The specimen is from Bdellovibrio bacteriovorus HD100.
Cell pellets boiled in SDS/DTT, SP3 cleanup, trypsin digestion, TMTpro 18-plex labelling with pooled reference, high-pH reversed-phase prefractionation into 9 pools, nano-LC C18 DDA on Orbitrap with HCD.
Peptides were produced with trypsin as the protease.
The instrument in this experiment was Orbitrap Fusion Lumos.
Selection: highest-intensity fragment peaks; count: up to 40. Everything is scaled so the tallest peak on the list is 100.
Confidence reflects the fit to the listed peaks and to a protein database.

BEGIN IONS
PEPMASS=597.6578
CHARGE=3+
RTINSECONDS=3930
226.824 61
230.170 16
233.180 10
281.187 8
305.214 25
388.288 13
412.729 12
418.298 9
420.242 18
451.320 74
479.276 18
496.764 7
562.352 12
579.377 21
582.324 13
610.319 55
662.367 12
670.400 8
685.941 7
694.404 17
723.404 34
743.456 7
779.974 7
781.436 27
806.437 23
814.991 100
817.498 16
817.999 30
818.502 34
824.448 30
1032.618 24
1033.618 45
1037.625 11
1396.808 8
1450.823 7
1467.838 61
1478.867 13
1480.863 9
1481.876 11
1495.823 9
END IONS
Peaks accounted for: 451.320 [y1+] | 579.377 [y2+] | 694.404 [y3+] | 781.436 [y4+] | 479.276 [b2+] | 610.319 [b3+] | 723.404 [b4+] | 824.448 [b5+] | 562.352 [y2-NH3+] | 806.437 [b5-H2O+] | 582.324 [a3+] | 305.214 [intact tag]
Possible sequences:
#1 (tmtpro)-SSMITWSDQK(tmtpro): 99%
Modifications: a TMTpro tag on the N-terminus and a TMTpro tag on K10 | Elemental formula: C66[13C]14H129N15[15N]4O24S | Monoisotopic mass: 1789.9530 Da | Explained intensity: 38% | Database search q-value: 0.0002 | Source protein: Penicillin-binding protein activator LpoB (Bd0220, Q6MR79) | Position in protein: 199-208 | Species: Bdellovibrio bacteriovorus